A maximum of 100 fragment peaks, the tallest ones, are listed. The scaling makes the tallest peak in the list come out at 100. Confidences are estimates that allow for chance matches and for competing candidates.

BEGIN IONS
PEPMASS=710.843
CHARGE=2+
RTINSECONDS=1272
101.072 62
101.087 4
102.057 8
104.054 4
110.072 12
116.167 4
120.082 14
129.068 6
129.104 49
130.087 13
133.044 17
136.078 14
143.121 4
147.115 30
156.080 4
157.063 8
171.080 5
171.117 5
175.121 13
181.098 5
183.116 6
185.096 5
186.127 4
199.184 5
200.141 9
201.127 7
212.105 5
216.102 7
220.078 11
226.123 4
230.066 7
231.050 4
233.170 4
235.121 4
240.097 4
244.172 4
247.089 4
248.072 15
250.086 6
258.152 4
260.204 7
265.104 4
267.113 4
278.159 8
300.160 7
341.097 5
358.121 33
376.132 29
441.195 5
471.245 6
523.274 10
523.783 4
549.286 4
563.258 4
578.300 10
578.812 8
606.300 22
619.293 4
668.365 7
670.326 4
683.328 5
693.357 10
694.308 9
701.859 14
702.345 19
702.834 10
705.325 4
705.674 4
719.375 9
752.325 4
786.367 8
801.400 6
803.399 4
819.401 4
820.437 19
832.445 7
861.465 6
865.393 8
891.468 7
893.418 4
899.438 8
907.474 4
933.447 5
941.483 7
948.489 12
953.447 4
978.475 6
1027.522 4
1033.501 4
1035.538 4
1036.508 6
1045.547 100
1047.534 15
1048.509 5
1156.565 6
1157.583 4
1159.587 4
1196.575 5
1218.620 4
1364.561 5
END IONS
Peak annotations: {"147.115": "y1", "260.204": "y2", "549.286": "y4", "606.300": "y5", "719.375": "y6", "820.437": "y7", "891.468": "y8", "948.489": "y9", "1045.547": "y10", "523.274": "y10++", "248.072": "b2", "376.132": "b3", "129.104": "y1-H2O", "130.087": "y1-NH3", "702.345": "y6-NH3", "803.399": "y7-NH3", "1027.522": "y10-H2O", "1156.565": "y11-NH3", "578.300": "y11-H2O++", "358.121": "b3-H2O", "133.044": "a1", "220.078": "a2", "101.072": "imm Q", "102.057": "imm E"}
Top hit: C[+57.0215]SQPGATIGC[+57.0215]EIK (0.99)
Modifications: carbamidomethylation on C1 and carbamidomethylation on C10
Elemental formula: C57H97N17O21S2
Monoisotopic mass: 1419.6486 Da
Intensity explained: 52%
Bond coverage: 10 of 12
Protein: PHD finger protein 6 (PHF6, Q8IWS0)

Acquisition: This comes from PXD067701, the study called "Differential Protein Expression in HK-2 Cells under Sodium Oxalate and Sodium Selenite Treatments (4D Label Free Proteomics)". Sample from Homo sapiens. Sample conditions: strain: HK-2; material: cells. Protease for the digest: trypsin. Fragment spectra were generated by HCD and measured on Q Exactive.